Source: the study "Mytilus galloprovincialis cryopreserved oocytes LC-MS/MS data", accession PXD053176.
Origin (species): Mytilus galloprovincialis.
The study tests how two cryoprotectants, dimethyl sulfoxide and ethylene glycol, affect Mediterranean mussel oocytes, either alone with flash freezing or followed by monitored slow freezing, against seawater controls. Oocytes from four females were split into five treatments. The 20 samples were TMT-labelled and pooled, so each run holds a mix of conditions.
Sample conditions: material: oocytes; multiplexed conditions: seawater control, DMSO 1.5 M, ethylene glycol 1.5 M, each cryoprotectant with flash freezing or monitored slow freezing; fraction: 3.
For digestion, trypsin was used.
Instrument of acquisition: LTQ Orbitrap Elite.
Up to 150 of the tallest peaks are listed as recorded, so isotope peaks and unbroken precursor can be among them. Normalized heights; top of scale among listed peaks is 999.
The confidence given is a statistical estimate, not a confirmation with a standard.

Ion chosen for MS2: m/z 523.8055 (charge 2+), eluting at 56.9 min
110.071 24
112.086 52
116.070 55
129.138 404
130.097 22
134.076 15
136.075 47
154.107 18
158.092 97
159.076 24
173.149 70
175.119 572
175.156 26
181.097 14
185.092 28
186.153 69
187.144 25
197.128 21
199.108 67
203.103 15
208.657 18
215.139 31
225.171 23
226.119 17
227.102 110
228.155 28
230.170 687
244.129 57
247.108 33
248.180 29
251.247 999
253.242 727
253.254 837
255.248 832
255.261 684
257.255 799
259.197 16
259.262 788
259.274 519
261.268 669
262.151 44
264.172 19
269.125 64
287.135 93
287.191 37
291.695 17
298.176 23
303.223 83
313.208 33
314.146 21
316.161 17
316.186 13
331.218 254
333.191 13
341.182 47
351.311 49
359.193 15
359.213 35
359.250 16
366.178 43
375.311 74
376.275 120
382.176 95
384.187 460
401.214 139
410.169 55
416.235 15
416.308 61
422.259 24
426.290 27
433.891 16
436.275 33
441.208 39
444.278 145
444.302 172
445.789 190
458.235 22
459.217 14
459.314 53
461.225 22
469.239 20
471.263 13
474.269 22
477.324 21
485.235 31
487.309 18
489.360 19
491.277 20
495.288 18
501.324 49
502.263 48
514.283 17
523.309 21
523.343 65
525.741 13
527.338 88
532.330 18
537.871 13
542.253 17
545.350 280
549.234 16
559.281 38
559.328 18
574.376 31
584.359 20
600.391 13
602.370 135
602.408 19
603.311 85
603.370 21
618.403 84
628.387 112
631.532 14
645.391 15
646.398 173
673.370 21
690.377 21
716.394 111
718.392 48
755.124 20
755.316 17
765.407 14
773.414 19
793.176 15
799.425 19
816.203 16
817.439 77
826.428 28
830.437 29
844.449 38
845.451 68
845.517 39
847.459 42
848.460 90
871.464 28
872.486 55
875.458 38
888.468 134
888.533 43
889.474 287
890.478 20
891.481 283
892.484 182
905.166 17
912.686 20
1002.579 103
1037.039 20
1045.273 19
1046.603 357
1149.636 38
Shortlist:
1) (tmt)-TITTPER | high
Bonds covered: 5 of 6; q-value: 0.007; Organism: Mytilus galloprovincialis; Order taken from the database: P5-E6
Assignments: [(175.119, "y1"), (401.214, "y3"), (502.263, "y4"), (603.311, "y5"), (716.394, "y6"), (331.218, "b1"), (444.302, "b2"), (545.350, "b3"), (646.398, "b4"), (872.486, "b6"), (158.092, "y1-NH3"), (287.135, "y2-NH3"), (384.187, "y3-NH3"), (485.235, "y4-NH3"), (426.290, "b2-H2O"), (527.338, "b3-H2O"), (628.387, "b4-H2O"), (303.223, "a1"), (416.308, "a2"), (618.403, "a4"), (1046.603, "parent"), (112.086, "R-NH3 immonium"), (230.170, "intact tag"), (129.138, "tag reporter")]